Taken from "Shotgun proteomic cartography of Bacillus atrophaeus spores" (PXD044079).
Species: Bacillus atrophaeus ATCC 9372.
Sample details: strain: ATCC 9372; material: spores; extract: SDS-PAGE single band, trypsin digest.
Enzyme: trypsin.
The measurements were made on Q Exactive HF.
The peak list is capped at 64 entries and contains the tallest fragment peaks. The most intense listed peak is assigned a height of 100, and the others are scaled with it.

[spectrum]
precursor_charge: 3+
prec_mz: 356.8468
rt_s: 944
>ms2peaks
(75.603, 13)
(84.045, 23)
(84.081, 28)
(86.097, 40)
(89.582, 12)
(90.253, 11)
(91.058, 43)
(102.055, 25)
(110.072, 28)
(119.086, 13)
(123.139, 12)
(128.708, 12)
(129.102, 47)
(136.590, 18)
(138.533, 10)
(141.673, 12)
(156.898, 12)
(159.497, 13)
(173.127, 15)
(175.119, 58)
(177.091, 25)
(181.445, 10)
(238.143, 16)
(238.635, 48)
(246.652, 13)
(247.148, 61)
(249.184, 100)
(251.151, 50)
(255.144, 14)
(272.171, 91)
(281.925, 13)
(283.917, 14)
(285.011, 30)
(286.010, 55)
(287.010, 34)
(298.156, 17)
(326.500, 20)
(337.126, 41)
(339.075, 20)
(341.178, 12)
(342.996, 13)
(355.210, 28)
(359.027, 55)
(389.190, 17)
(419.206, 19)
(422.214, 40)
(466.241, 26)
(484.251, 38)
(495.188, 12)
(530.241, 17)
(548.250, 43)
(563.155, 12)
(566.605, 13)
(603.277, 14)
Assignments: y1 at 175.119, y2 at 272.171, y2++ at 136.590, y3 at 419.206, y4 at 548.250, b2 at 251.151, b4 at 422.214, y2-NH3 at 255.144, y3-CH4SO at 355.210, y4-CH4SO at 484.251, y4-H2O at 530.241, imm(E-H2O) at 84.045, imm(L/I) at 86.097, imm(E) at 102.055, imm(H) at 110.072
Proposed peptides:
1. LHNGVEM(ox)PR	0.99
Chemical formula: C44H73N15O14S
Calculated mass: 1067.5182 Da
Mass error: +0.3 ppm
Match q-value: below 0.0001
Residues the ladder does not order: L1-H2, N3-G4